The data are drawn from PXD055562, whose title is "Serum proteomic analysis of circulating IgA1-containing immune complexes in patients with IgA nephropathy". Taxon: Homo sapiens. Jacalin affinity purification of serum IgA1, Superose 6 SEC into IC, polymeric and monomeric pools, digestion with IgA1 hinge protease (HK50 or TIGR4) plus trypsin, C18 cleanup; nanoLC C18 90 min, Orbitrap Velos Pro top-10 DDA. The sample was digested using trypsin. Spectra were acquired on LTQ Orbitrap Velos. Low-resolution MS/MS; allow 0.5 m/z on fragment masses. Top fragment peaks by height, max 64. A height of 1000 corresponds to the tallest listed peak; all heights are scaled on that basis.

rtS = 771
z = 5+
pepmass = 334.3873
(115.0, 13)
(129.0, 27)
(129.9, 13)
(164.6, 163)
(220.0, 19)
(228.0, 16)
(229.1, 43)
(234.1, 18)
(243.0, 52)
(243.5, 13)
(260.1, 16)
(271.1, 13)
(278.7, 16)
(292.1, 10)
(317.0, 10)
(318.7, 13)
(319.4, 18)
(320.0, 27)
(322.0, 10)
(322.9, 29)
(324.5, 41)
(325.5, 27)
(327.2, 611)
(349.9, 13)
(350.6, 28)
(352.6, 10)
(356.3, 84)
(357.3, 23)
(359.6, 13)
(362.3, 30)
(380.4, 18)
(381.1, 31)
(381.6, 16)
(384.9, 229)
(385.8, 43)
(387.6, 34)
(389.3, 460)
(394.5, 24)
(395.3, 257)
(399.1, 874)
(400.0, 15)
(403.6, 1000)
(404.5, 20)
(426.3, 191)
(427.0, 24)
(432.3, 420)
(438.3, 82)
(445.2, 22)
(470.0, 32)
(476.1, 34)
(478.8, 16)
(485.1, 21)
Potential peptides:
1. GGKIEVQLKNEHTSK - probable
Formula: C71H122N22O24
Calculated monoisotopic mass: 1666.9002 Da
Mass error: -0.1 ppm
Share of listed intensity explained: 9%
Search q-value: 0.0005
Protein match: Vitamin K-dependent protein S (PROS1, P07225)
Species: Homo sapiens
Measured neutral mass: 1666.900 Da
Residues the ladder does not order: G1-I4, V6-K15
Peak labels:
  356.3 b4
  357.3 b4 M+1
  395.3 y10+++
  438.3 y11+++
  485.1 b5